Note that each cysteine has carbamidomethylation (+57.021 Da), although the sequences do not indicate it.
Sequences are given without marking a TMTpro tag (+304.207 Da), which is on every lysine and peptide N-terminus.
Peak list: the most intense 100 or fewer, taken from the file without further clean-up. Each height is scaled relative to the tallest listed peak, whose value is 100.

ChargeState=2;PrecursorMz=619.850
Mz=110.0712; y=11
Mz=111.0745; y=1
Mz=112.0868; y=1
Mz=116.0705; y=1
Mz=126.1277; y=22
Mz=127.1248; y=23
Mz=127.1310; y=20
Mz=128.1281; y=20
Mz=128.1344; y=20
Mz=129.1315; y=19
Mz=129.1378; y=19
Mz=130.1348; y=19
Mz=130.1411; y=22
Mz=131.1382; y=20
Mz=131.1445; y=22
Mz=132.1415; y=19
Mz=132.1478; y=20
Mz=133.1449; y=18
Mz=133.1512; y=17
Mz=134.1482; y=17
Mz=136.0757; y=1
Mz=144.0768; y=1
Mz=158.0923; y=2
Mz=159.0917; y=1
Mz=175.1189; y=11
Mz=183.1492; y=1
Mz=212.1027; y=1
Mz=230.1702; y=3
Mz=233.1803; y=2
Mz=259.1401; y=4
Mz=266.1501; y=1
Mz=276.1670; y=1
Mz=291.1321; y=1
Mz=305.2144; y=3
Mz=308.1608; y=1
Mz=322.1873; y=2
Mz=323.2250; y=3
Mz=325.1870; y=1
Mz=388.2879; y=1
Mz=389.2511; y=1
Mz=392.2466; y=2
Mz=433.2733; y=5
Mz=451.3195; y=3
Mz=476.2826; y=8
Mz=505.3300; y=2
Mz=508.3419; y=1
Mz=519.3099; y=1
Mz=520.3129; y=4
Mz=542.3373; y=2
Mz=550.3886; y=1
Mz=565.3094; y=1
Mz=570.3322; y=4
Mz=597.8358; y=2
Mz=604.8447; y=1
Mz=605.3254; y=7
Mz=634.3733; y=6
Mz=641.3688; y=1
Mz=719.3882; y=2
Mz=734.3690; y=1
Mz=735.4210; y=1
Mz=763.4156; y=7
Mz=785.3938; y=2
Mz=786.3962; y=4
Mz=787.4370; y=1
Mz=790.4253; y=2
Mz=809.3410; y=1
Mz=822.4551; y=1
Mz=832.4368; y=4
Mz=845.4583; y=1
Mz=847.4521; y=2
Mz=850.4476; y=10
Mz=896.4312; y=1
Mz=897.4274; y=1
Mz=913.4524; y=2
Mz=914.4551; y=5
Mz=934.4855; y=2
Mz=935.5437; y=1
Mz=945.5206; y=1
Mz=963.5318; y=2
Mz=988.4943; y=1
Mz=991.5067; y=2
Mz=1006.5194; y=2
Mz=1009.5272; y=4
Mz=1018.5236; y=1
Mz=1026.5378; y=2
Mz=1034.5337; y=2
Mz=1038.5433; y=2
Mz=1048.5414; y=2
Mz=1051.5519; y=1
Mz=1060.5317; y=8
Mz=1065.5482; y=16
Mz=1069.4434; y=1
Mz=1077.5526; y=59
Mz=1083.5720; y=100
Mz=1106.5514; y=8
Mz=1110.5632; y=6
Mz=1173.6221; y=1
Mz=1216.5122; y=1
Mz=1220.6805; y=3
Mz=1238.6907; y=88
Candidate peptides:
1. SLEESITR [very strong, 99%]
Modifications: only the fixed ones
Molecular formula: C46[13C]7H92N12[15N]2O19
Calculated monoisotopic mass: 1237.6839 Da
Matched intensity: 61%
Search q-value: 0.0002
Taxon: Rattus norvegicus
Precursor neutral mass: 1237.685 Da
Residues the ladder does not order: none
Assigned peaks: [(175.1189, "y(1)"), (276.1670, "y(2)"), (389.2511, "y(3)"), (476.2826, "y(4)"), (605.3254, "y(5)"), (734.3690, "y(6)"), (847.4521, "y(7)"), (392.2466, "b(1)"), (505.3300, "b(2)"), (634.3733, "b(3)"), (763.4156, "b(4)"), (850.4476, "b(5)"), (963.5318, "b(6)"), (158.0923, "y(1)-NH3"), (259.1401, "y(2)-NH3"), (832.4368, "b(5)-H2O"), (945.5206, "b(6)-H2O"), (735.4210, "a(4)"), (822.4551, "a(5)"), (1238.6907, "precursor"), (112.0868, "Imm-R-NH3"), (305.2144, "intact tag"), (126.1277, "reporter"), (127.1248, "reporter"), (127.1310, "reporter"), (128.1281, "reporter"), (128.1344, "reporter"), (129.1315, "reporter"), (129.1378, "reporter"), (130.1348, "reporter"), (130.1411, "reporter"), (131.1382, "reporter"), (131.1445, "reporter"), (132.1415, "reporter"), (132.1478, "reporter"), (133.1449, "reporter"), (133.1512, "reporter"), (134.1482, "reporter")]

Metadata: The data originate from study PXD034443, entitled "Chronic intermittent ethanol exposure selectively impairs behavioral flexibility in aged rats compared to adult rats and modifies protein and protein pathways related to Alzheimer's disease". Organism: Rattus norvegicus. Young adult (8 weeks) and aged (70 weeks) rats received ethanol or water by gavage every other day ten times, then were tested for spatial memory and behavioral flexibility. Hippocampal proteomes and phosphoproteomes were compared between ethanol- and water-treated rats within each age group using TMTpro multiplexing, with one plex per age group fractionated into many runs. The sample: material: hippocampus; time: young adult (8 weeks old at start); tmt mix: ethanol gavage and water gavage rats; fraction: 16. The protease used was trypsin. MS used: Q Exactive HF.